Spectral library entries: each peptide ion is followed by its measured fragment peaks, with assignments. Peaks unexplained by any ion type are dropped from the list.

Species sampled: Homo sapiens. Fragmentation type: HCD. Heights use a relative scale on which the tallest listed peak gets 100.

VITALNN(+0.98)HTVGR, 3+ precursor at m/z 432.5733
110.0716 3 Imm-H
175.1195 3 y1
185.1649 100 a2
213.1600 26 b2
232.1405 9 y2
286.1747 3 int(ITA)
331.2101 5 y3
551.3101 3 y5-H2O
569.3176 12 y5
684.3417 10 y6
798.3921 13 y7
911.4760 3 y8
Conf.: high

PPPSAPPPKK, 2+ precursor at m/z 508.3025
129.1026 67 y1-H2O
130.0866 33 y1-NH3
131.0817 6 int(SA-CO)
141.1026 19 int(AP-CO)
147.1129 58 y1
157.0973 5 int(PS-CO)
159.0771 6 int(SA)
167.0815 5 int(PS-H2O)
167.1182 22 a2
169.0975 7 int(AP)
185.0927 8 int(PS)
195.1131 49 b2
226.1553 27 int(PK)
238.1205 6 int(PSA-H2O)
256.1285 5 int(PSA)
323.2083 7 int(PPK)
353.1830 5 int(PPSA)
372.2625 8 y3
420.2628 17 int(PPPK)
450.2357 33 b5
459.7664 6 y9^2
469.3139 18 y4
547.2897 7 b6
566.3657 45 y5
637.4092 7 y6
724.4396 25 y7
821.4888 100 y8
869.4960 8 b9
918.5382 38 y9
Conf.: very high

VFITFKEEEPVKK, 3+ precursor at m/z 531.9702
120.0812 100 Imm-F
129.1026 67 y1-H2O
130.0865 12 y1-NH3
147.1128 20 y1
169.1339 6 int(PV-CO)
187.1446 7 int(IT-CO)
197.1290 8 int(PV)
215.1393 10 int(IT)
219.1496 97 a2
221.1289 12 int(TF-CO)
233.1652 19 int(FI-CO)
247.1445 48 b2
249.1232 4 int(TF)
257.1977 4 y2-H2O
261.1600 7 int(FI)
275.2083 17 y2
276.1714 10 int(FK)
325.2250 7 int(PVK)
471.3303 25 y4
582.3636 4 y5-H2O
600.3752 5 y5
674.3806 3 y11^2
729.4171 9 y6
840.4501 6 y7-H2O
858.4584 31 y7
986.5574 14 y8
1133.6196 9 y9
1234.6776 9 y10
Conf.: very high